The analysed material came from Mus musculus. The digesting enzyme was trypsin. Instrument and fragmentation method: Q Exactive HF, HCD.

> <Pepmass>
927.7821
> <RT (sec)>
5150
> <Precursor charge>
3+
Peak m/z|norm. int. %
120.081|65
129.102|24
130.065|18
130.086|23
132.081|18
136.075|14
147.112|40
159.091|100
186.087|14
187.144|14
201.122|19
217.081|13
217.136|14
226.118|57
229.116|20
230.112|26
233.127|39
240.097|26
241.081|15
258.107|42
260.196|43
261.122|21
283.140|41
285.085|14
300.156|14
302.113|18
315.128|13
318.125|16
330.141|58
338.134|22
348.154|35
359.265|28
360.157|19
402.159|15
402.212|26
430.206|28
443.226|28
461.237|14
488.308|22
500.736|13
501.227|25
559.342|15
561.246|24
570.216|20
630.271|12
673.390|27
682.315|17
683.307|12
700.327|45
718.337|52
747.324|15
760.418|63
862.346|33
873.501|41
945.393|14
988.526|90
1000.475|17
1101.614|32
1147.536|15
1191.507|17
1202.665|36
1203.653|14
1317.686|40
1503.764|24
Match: QEPYSLPQGFMWDTLDLSNAEVLK (confident)
Modifications: none; Molecular formula: C126H189N29O40S; Precursor mass error: -4.4 ppm; Protein: Glycylpeptide N-tetradecanoyltransferase 2 (Nmt2, O70311); Protein's organism: Mus musculus; Stretches of unproven order: Q1-E2, P3-L6, P7-G9
Peak identities: 120.081 (imm F), 129.102 (y1-H2O), 130.086 (y1-NH3), 136.075 (imm Y), 147.112 (y1), 159.091 (imm W), 186.087 (internal QG), 201.122 (internal SL), 217.081 (internal DT), 226.118 (internal PQ), 229.116 (internal LD), 230.112 (a2), 233.127 (internal PY-CO), 240.097 (b2-H2O), 241.081 (b2-NH3), 258.107 (b2), 260.196 (y2), 261.122 (internal PY), 283.140 (internal PQG), 300.156 (internal AEV), 302.113 (internal WD), 315.128 (internal NAE), 318.125 (internal MW), 330.141 (internal PYS-H2O), 338.134 (b3-NH3), 348.154 (internal PYS), 359.265 (y3), 402.159 (internal SNAE), 430.206 (internal PQGF), 461.237 (internal PYSL), 488.308 (y4), 559.342 (y5), 561.246 (internal PQGFM), 673.390 (y6), 700.327 (b6-H2O), 718.337 (b6), 747.324 (internal PQGFMW), 760.418 (y7), 873.501 (y8), 988.526 (y9), 1000.475 (b9), 1101.614 (y10), 1147.536 (b10), 1202.665 (y11), 1317.686 (y12), 1503.764 (y13)